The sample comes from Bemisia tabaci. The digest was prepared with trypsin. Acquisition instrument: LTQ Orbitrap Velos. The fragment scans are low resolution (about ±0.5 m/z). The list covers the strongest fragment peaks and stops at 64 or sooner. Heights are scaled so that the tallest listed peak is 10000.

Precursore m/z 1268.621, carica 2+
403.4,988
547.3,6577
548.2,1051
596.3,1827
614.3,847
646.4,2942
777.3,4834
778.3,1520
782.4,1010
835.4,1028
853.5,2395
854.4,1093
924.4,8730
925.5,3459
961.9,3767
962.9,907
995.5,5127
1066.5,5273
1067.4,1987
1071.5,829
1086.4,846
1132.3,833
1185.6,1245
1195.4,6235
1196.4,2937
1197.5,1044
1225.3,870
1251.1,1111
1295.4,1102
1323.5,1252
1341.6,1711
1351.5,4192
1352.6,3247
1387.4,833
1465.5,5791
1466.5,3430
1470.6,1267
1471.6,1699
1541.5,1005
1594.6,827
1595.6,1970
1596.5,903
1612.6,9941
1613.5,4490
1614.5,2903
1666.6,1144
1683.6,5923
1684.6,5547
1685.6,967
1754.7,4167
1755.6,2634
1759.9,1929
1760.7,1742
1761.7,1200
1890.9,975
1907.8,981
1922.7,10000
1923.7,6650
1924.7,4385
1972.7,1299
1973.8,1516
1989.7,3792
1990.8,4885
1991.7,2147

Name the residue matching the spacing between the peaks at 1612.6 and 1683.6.
Measured gap 71.0 versus residue mass 71.0: a match to alanine (A).

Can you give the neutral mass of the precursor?
It is 2535.227 Da, since (m/z − 1.00728) × 2 gives that value.

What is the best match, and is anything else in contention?
GVVATADPAAAFNGVEAAFMVGSMPR, confident, 99%

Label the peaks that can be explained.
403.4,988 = none
547.3,6577 = y5+
548.2,1051 = y5+ isotope
596.3,1827 = b7-H2O+
614.3,847 = b7+
646.4,2942 = y6+
777.3,4834 = y7+
778.3,1520 = y7+ isotope
782.4,1010 = b9+
835.4,1028 = b10-H2O+
853.5,2395 = b10+
854.4,1093 = b10+ isotope
924.4,8730 = y8+ or b11+
925.5,3459 = none
961.9,3767 = y19++
962.9,907 = none
995.5,5127 = y9+
1066.5,5273 = y10+
1067.4,1987 = y10+ isotope
1071.5,829 = b12+
1086.4,846 = none
1132.3,833 = none
1185.6,1245 = b13+
1195.4,6235 = y11+
1196.4,2937 = y11+ isotope
1197.5,1044 = none
1225.3,870 = none
1251.1,1111 = none
1295.4,1102 = none
1323.5,1252 = b15-H2O+
1341.6,1711 = b15+
1351.5,4192 = y13+
1352.6,3247 = y13+ isotope
1387.4,833 = none
1465.5,5791 = y14+
1466.5,3430 = y14+ isotope
1470.6,1267 = b16+
1471.6,1699 = none
1541.5,1005 = b17+
1594.6,827 = b18-H2O+ or y15-H2O+
1595.6,1970 = b18-NH3+ or y15-NH3+
1596.5,903 = none
1612.6,9941 = y15+
1613.5,4490 = y15+ isotope
1614.5,2903 = none
1666.6,1144 = y16-NH3+
1683.6,5923 = y16+
1684.6,5547 = y16+ isotope
1685.6,967 = none
1754.7,4167 = y17+
1755.6,2634 = y17+ isotope
1759.9,1929 = b19+
1760.7,1742 = b19+ isotope
1761.7,1200 = none
1890.9,975 = b20+
1907.8,981 = none
1922.7,10000 = y19+
1923.7,6650 = y19+ isotope
1924.7,4385 = none
1972.7,1299 = none
1973.8,1516 = none
1989.7,3792 = b21+
1990.8,4885 = b21+ isotope
1991.7,2147 = none

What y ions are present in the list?
y5, y6, y7, y9, y10, y11, y13, y14, y15, y16, y17 and y19.

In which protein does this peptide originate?
Malate dehydrogenase (BEMITA_LOCUS5247, A0A7S5HG12), residues 67 to 92.

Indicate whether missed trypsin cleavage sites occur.
There are none.